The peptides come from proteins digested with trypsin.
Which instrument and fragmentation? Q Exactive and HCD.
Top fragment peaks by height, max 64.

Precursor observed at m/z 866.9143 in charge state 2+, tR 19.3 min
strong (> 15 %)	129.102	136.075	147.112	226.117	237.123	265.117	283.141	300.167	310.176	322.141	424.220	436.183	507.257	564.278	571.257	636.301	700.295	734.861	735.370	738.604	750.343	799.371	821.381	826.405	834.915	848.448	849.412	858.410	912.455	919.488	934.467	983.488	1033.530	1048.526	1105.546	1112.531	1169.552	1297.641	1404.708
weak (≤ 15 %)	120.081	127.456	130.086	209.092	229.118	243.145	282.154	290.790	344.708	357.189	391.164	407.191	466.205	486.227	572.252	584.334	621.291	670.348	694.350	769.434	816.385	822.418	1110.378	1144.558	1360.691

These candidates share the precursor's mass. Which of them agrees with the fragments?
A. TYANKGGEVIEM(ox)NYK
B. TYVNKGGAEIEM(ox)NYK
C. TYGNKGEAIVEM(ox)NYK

C (TYGNKGEAIVEM(ox)NYK).

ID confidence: 0.99
Fragment assignments: 129.102: y1-H2O | 130.086: y1-NH3 | 136.075: Y immonium | 147.112: y1 | 229.118: int VE | 237.123: a2 | 243.145: int NK | 265.117: b2 | 300.167: int GNK | 310.176: y2 | 322.141: b3 | 357.189: int GNKG | 407.191: y3-NH3 | 424.220: y3 | 436.183: b4 | 507.257: y4-CH4SO | 564.278: b5 | 571.257: y4 | 621.291: b6 | 636.301: y5-CH4SO | 700.295: y5 | 734.861: y13++ | 735.370: y6-CH4SO | 750.343: b7 | 799.371: y6 | 816.385: y14++ | 821.381: b8 | 834.915: parent-CH4SO++ | 848.448: y7-CH4SO | 858.410: parent-NH3++ | 912.455: y7 | 919.488: y8-CH4SO | 934.467: b9 | 983.488: y8 | 1033.530: b10 | 1048.526: y9-CH4SO | 1112.531: y9 | 1144.558: b11-H2O | 1169.552: y10 | 1297.641: y11 | 1404.708: y13-CH4SO